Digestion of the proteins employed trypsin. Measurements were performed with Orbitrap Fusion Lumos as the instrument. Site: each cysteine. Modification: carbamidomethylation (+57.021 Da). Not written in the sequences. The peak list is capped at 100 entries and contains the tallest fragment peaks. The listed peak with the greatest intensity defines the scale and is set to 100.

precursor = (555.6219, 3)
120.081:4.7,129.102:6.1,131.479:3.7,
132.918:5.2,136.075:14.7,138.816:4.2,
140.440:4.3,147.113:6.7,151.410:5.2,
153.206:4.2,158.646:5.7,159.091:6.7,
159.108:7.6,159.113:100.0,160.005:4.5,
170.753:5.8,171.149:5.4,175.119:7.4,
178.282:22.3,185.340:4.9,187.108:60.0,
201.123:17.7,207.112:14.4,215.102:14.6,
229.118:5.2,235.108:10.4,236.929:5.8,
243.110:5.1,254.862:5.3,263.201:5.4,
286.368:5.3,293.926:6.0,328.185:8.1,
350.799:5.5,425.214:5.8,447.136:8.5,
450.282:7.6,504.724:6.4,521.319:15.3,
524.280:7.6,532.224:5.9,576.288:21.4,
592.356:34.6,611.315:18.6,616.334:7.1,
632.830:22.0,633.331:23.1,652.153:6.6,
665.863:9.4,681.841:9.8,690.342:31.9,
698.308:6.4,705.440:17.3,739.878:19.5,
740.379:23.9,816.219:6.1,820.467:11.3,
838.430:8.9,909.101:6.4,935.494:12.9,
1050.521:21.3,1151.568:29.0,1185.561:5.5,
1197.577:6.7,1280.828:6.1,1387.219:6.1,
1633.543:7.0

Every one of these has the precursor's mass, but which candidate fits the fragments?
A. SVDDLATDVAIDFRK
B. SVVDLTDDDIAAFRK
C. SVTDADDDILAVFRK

B, sequence SVVDLTDDDIAAFRK.

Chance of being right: 99%
Peaks accounted for: y1 = 147.113, y3 = 450.282, y4 = 521.319, y5 = 592.356, y6 = 705.440, y7 = 820.467, y8 = 935.494, y9 = 1050.521, y10 = 1151.568, y10²⁺ = 576.288, y11²⁺ = 632.830, y12²⁺ = 690.342, y13²⁺ = 739.878, b2 = 187.108, y1-H2O = 129.102, a2 = 159.113, int. DL-CO = 201.123, int. VD = 215.102, int. DL = 229.118, int. VDL = 328.185, int. TDDD = 447.136, F immonium = 120.081, y11²⁺ 13C = 633.331, y13²⁺ 13C = 740.379